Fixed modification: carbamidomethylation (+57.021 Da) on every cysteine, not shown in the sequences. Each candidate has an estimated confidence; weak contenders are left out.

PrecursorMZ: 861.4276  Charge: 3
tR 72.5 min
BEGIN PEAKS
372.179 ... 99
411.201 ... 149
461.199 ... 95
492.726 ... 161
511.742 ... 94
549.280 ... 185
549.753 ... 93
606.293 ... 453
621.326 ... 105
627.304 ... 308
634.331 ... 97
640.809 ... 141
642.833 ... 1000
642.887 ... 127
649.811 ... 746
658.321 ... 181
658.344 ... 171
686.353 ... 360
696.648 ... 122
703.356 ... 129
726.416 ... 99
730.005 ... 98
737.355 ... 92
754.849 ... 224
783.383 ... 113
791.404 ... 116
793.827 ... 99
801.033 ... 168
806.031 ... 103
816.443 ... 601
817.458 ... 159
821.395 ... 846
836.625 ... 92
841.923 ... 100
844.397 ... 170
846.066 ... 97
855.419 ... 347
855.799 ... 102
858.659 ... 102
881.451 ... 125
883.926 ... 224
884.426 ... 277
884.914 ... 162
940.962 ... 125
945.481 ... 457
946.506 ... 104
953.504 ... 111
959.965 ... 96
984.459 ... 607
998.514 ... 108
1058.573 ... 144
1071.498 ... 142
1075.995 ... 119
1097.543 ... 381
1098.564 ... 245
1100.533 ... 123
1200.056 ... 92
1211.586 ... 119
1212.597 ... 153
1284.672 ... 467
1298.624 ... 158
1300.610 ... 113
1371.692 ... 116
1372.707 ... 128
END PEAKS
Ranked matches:
1) RLCDLYYINSPELELEELNAK, 0.99
Mods: only the fixed ones; Calculated monoisotopic mass: 2581.2734 Da; Cleavages seen: 10 of 20; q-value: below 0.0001; Species: Homo sapiens
Peak labels: 642.83 [y11^2], 821.40 [b6], 649.81 [b10^2], 984.46 [b7], 816.44 [y7], 1284.67 [y11], 945.48 [y8], 606.29 [b9^2], 1097.54 [b8], 686.35 [y12^2], 855.42 [prec-18^3], 884.43 [b14^2 iso1], 883.93 [b14^2], 549.28 [b8^2], 658.34 [b5], 492.73 [b7^2], 1298.62 [b10], 1212.60 [b9 iso1], 411.20 [b6^2], 1058.57 [y9], 640.81 [b10-18^2], 703.36 [y6], 1372.71 [y12 iso1], 881.45 [y15^2], 1211.59 [b9], 791.40 [y14-17^2], 1371.69 [y12], 372.18 [ELE internal], 634.33 [y11-17^2]

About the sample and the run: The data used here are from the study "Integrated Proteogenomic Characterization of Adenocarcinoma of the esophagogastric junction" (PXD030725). Sample from Homo sapiens. Conditions of this sample: material: esophagogastric junction tissue. The protease here was trypsin. The instrument in this experiment was autoflex.